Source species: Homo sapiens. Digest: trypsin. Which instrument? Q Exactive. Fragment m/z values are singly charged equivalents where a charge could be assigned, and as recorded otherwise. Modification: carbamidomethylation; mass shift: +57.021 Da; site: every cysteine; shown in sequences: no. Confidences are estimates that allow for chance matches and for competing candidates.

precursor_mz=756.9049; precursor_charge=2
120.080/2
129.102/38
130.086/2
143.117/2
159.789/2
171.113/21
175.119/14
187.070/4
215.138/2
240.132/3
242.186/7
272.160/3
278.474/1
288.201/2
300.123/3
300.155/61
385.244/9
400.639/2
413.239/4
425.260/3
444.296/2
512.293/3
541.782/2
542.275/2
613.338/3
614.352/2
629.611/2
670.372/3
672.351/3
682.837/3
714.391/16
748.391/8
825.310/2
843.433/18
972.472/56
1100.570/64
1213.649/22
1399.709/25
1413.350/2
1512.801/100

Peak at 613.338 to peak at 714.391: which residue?
Gap of 101.053 observed, consistent with residue mass 101.048 for threonine (T).

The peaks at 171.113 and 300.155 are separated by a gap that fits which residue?
The residue mass of glutamate (E) is 129.043, which matches the gap of 129.042.

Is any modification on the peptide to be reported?
Negative.

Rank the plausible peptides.
IGEIKEETTSHLR, high, 99%

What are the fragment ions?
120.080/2 ?
129.102/38 ?
130.086/2 ?
143.117/2 a2
159.789/2 ?
171.113/21 b2
175.119/14 y1
187.070/4 internal-GE
215.138/2 ?
240.132/3 ?
242.186/7 internal-IK
272.160/3 a3
278.474/1 ?
288.201/2 y2
300.123/3 ?
300.155/61 b3
385.244/9 a4
400.639/2 ?
413.239/4 b4
425.260/3 y3
444.296/2 ?
512.293/3 y4
541.782/2 y9-H2O²⁺
542.275/2 y9-NH3²⁺
613.338/3 y5
614.352/2 ?
629.611/2 ?
670.372/3 b6
672.351/3 ?
682.837/3 ?
714.391/16 y6
748.391/8 prec-NH3²⁺
825.310/2 ?
843.433/18 y7
972.472/56 y8
1100.570/64 y9
1213.649/22 y10
1399.709/25 y12
1413.350/2 ?
1512.801/100 prec

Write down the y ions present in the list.
y1, y2, y3, y4, y5, y6, y7, y8, y9, y10 and y12.

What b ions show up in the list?
b2, b3, b4 and b6.